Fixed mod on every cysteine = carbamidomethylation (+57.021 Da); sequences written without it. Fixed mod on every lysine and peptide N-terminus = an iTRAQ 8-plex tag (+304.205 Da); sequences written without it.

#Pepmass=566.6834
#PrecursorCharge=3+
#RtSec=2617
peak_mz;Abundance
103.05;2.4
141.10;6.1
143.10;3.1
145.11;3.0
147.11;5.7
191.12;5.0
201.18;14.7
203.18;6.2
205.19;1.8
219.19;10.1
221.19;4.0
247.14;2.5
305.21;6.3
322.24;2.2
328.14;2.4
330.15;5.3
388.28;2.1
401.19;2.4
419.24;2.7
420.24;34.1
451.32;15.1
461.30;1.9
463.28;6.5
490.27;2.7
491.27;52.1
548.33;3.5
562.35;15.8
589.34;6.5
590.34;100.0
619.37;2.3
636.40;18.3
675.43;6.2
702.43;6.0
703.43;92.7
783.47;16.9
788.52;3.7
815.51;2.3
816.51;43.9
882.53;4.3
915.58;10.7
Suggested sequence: DAVLLVFANK - confident, 99%
PTMs: only the fixed ones
Chemical formula: C65[13C]14H132N18[15N]2O20
Theoretical neutral mass: 1697.0337 Da
Precursor mass error: -3.1 ppm
Share of listed intensity explained: 82%
Cleavages seen: 8 of 9
Neutral mass: 1697.028 Da
Order not shown by the fragments: A8-N9
Annotation: int. VF 247.14, whole tag 305.21, b1 420.24, y1 451.32, a2 463.28, b2 491.27, y2-NH3 548.33, a3 562.35, b3 590.34, y3-NH3 619.37, y3 636.40, a4 675.43, b4 703.43, y4 783.47, a5 788.52, b5 816.51, y5 882.53, b6 915.58

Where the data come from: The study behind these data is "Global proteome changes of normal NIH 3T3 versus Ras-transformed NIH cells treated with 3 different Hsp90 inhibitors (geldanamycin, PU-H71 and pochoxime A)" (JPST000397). Sample source (organism): Mus musculus. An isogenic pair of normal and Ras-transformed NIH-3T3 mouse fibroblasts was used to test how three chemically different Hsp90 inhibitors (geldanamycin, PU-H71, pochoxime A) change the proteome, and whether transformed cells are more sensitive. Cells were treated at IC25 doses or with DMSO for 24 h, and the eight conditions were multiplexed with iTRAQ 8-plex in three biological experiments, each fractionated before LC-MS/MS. Digestion enzyme: trypsin. Measured on TripleTOF 5600.